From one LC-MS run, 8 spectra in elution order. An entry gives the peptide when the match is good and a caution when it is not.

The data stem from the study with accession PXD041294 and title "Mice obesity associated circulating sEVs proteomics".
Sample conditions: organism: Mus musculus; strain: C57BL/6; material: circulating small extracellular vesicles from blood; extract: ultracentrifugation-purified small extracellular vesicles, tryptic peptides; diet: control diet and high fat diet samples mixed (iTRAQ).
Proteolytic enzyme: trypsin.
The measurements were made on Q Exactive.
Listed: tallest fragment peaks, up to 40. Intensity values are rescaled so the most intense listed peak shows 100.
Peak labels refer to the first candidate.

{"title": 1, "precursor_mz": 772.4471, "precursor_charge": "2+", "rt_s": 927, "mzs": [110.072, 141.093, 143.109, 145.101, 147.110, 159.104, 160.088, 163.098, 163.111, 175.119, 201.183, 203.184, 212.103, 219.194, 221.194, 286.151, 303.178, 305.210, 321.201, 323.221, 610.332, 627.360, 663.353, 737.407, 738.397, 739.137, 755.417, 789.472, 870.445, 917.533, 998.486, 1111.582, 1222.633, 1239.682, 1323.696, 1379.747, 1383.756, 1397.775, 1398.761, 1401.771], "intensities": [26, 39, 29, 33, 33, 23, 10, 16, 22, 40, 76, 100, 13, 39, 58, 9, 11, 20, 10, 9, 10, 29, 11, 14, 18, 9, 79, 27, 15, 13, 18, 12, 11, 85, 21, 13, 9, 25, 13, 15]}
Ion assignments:
- y(1), 175.119
- y(2), 303.178
- y(5), 627.360
- y(6), 755.417
- y(7), 870.445
- y(8), 998.486
- y(9), 1111.582
- b(4), 789.472
- b(5), 917.533
- y(2)-NH3, 286.151
- y(5)-NH3, 610.332
- y(6)-NH3, 738.397
Interpretation: (itraq8)-KLQDQPNIQR - likely; else K(itraq8)LQDQPNIQR - unlikely

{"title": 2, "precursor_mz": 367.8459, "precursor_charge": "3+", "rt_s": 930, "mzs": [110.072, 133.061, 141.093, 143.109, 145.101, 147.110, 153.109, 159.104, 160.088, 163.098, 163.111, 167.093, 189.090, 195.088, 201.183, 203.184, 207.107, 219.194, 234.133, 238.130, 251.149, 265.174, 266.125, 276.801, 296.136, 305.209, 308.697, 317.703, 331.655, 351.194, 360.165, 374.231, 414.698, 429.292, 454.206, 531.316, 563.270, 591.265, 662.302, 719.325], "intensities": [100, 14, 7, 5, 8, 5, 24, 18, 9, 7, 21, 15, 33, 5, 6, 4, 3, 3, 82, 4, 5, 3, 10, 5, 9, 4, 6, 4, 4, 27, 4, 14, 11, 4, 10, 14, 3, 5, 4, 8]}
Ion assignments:
- y(1), 133.061
- b(1), 454.206
- b(2), 591.265
- b(2)²⁺, 296.136
- b(3), 662.302
- b(3)²⁺, 331.655
- b(4), 719.325
- b(4)²⁺, 360.165
- a(2), 563.270
- internal HAG, 266.125
- Imm-H, 110.072
- intact tag, 305.209
Interpretation: [+304.2054]-C[+45.9877]HAGHLN - possible

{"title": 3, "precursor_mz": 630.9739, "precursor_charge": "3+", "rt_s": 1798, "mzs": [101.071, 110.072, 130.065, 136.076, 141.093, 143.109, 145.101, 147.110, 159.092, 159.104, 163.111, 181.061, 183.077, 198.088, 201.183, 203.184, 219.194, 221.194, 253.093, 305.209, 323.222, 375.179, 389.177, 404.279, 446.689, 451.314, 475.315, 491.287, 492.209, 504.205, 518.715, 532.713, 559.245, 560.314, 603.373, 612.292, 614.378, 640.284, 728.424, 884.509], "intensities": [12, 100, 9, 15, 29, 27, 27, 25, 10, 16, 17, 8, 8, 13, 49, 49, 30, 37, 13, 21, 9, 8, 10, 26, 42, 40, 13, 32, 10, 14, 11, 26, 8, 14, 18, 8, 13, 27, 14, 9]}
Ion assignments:
- y(1), 451.314
- y(2), 614.378
- y(3), 728.424
- y(5), 884.509
- b(1), 491.287
- b(2), 640.284
- b(3)²⁺, 389.177
- b(4)²⁺, 446.689
- b(5)²⁺, 504.205
- b(6)²⁺, 532.713
- a(2), 612.292
- internal HD, 253.093
- Imm-H, 110.072
- Imm-Y, 136.076
- Imm-W, 159.092
- intact tag, 305.209
Interpretation: [+304.2054]-WC[+45.9877]HDN[+0.9840]GVNYK[+304.2054] - probable

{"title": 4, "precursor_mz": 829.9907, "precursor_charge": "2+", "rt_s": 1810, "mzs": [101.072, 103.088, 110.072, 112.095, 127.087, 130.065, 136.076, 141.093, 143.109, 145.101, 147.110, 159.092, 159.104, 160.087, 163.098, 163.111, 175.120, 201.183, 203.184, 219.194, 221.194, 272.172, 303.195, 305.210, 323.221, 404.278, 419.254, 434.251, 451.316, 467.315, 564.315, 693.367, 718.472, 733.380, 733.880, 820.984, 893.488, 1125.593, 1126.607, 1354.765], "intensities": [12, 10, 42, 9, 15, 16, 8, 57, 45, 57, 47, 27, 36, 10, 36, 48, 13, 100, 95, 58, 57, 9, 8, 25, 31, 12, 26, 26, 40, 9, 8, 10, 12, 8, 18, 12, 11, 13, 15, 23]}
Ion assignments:
- y(1), 451.316
- b(1), 434.251
- b(4), 693.367
- b(6), 893.488
- parent-H2O²⁺, 820.984
- intact tag, 305.210
Interpretation: [+304.2054]-ESATVTCLVK[+304.2054] - unlikely

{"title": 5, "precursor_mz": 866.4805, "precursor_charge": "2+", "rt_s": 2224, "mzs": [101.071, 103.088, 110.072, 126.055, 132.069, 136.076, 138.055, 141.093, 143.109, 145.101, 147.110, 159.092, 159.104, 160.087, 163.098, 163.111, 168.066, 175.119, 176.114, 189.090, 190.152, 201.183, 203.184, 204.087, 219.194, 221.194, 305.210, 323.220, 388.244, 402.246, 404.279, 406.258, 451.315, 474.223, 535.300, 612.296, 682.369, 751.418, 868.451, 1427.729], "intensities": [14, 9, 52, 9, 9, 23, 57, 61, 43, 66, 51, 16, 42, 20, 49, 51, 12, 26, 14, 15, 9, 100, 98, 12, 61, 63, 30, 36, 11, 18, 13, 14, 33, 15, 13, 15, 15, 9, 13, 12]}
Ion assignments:
- y(1), 451.315
- y(4), 751.418
- b(1), 406.258
- b(2), 535.300
- b(3), 682.369
- b(4), 868.451
- Imm-W, 159.092
- intact tag, 305.210
Interpretation: (itraq8)-TEFWLGNEK(itraq8) - probable
Error: +0.7 ppm | Cleavages seen: 6 of 8 | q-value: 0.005 | Peptide ends: one end was not made by the enzyme | Residues whose order the peaks leave open: G6-E8

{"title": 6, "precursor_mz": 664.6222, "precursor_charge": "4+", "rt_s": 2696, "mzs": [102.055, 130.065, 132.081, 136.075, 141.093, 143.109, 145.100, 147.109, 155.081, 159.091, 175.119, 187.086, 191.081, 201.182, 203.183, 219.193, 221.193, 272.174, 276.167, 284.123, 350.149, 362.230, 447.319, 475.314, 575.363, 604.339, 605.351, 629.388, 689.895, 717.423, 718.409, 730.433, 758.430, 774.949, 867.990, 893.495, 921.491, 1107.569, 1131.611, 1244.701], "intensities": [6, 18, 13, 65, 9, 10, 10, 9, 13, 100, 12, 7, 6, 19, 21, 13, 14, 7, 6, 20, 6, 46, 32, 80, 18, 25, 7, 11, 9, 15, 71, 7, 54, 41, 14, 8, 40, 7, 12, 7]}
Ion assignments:
- y(1), 175.119
- y(2), 276.167
- y(5), 604.339
- y(6), 717.423
- y(7)²⁺, 575.363
- y(9)²⁺, 689.895
- y(10)²⁺, 718.409
- y(11)²⁺, 774.949
- y(12)²⁺, 867.990
- b(1), 362.230
- b(2), 475.314
- b(4), 629.388
- b(5), 758.430
- b(6), 921.491
- b(7), 1107.569
- a(2), 447.319
- a(5), 730.433
- a(6), 893.495
- internal PG, 155.081
- internal PGE, 284.123
- internal YW, 350.149
- Imm-E, 102.055
- Imm-Y, 136.075
- Imm-W, 159.091
Interpretation: (itraq8)-GLPGEYWLGNDK(itraq8)ISQLTR - confident
Error: -1.7 ppm | Cleavages seen: 13 of 17 | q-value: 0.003 | Peptide ends: one end was not made by the enzyme | Residues whose order the peaks leave open: P3-G4, N10-D11, S14-L16

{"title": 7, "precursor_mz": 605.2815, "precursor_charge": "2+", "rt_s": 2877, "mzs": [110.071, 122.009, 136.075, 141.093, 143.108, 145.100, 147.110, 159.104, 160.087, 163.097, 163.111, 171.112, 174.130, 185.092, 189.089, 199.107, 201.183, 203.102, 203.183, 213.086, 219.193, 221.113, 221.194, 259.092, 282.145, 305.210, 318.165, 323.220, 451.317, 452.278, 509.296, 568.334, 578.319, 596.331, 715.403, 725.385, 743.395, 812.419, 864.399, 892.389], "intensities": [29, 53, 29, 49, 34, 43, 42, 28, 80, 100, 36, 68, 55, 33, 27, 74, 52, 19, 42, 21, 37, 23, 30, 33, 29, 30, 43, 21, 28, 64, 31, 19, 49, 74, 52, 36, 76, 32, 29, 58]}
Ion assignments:
- y(2), 221.113
- y(3), 318.165
- b(1), 452.278
- b(2), 509.296
- b(3), 596.331
- b(4), 743.395
- b(5), 892.389
- y(2)-H2O, 203.102
- b(3)-H2O, 578.319
- b(4)-H2O, 725.385
- a(3), 568.334
- a(4), 715.403
- a(5), 864.399
- intact tag, 305.210
Interpretation: [+304.2054]-FGSFC[+45.9877]PTT - probable

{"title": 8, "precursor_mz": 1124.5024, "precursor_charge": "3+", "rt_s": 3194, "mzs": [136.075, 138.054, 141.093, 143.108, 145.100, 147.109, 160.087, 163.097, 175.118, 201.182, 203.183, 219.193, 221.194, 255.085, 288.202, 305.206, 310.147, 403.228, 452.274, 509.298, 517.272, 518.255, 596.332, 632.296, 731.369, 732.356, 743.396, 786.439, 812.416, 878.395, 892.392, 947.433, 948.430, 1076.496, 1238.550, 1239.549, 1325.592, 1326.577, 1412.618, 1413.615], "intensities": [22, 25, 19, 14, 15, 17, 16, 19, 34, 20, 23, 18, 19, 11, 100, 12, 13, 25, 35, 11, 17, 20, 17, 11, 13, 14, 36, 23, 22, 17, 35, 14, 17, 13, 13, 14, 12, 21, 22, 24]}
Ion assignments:
- y(1), 175.118
- y(2), 288.202
- y(3), 403.228
- y(4), 517.272
- y(5), 632.296
- y(6), 731.369
- y(8), 947.433
- y(10), 1238.550
- y(11), 1325.592
- y(12), 1412.618
- b(1), 452.274
- b(2), 509.298
- b(3), 596.332
- b(4), 743.396
- b(5), 892.392
- Imm-Y, 136.075
- y(8) iso1, 948.430
- y(10) iso1, 1239.549
- y(12) iso1, 1413.615
Interpretation: [+304.2054]-FGSFC[+45.9877]PTTC[+45.9877]GIADFLSSYQTDVDNDLR as its M+3 isotope - probable